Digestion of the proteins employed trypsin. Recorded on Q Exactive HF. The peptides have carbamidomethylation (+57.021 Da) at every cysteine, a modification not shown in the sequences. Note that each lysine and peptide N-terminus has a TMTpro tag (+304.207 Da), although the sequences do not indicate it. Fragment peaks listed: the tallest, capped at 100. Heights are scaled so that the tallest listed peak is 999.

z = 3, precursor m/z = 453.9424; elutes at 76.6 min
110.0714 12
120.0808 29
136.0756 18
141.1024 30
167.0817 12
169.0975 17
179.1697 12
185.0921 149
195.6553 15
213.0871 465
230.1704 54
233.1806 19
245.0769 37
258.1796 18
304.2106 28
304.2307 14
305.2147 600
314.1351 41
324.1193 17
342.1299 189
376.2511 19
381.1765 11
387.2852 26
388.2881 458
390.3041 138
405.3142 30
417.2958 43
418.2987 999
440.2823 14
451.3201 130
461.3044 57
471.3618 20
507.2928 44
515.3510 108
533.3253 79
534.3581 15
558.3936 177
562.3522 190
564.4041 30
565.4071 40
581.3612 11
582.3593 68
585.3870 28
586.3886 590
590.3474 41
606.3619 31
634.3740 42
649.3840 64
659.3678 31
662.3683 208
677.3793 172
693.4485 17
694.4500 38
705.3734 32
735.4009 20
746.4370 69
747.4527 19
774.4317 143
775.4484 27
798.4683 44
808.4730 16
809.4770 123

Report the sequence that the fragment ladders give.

For precursor m/z 453.9424 and charge 3+: neutral mass 1358.805 Da.

y series, reading in from the C-terminus, initial value water plus a proton (19.018):
y1 451.3201: +432.3023 = K(+304.21)
y2 562.3522: +111.0321 = E(-18.01)
y3 677.3793: +115.0271 = D
y4 774.4317: +97.0524 = P
The last y ion falls 585.38 short of MH+, which corresponds to unidentified residues

b ions: N-terminus first, starting mass one proton (1.007):
b1 418.2987: +417.2914 = L/I with the terminal +304.21
b2 515.3510: +97.0523 = P
b3 586.3886: +71.0376 = A
b5 798.4683: +212.0797 = maybe D + P; order not shown
Difference between MH+ less water and the last b ion: 543.33 = unidentified residues

So the match is LPAPDE[Dehydrated]K, and its mass works out to 1358.805 Da. The masses do not tell L from I, so that choice is not read from the ladders.

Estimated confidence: good, 90%
Peak annotations: 141.10 [int PA-CO] | 169.10 [int PA] | 185.09 [int PD-CO] | 213.09 [int PD] | 305.21 [whole tag] | 324.12 [int PDE[Dehydrated]] | 381.18 [int PAPD] | 390.30 [a1] | 418.30 [b1] | 451.32 [y1] | 515.35 [b2] | 558.39 [a3] | 562.35 [y2] | 586.39 [b3] | 659.37 [y3-H2O] | 677.38 [y3] | 774.43 [y4] | 798.47 [b5]